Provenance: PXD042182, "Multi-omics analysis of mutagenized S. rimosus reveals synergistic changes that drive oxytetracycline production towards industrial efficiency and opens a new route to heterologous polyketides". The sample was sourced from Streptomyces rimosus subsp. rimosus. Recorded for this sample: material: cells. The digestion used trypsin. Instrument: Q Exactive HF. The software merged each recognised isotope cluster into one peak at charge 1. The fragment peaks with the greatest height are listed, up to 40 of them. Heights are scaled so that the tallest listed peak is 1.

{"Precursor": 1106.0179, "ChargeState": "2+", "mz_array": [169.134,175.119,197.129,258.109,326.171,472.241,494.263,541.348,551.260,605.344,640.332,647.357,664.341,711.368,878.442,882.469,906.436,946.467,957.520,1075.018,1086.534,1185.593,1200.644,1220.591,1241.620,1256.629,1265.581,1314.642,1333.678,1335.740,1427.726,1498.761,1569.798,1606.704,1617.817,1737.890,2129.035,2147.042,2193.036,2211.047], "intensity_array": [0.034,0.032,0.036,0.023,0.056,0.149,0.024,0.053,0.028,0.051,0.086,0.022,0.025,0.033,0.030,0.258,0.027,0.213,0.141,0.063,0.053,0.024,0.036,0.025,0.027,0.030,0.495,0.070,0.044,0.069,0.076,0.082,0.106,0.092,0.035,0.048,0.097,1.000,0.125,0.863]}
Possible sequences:
1. ELYTGGERPFDPEDLVM[Oxidation]AR [possible]
Observed mass: 2210.021 Da
Interpreted peaks:
- y1, 175.119
- y5, 605.344
- y8, 946.467
- b8, 906.436
- b11, 1265.581
- b14, 1606.704
- y5-CH4SO, 541.348
- y8-CH4SO, 882.469
- y11-CH4SO, 1241.620
- a8, 878.442
- prec, 2211.047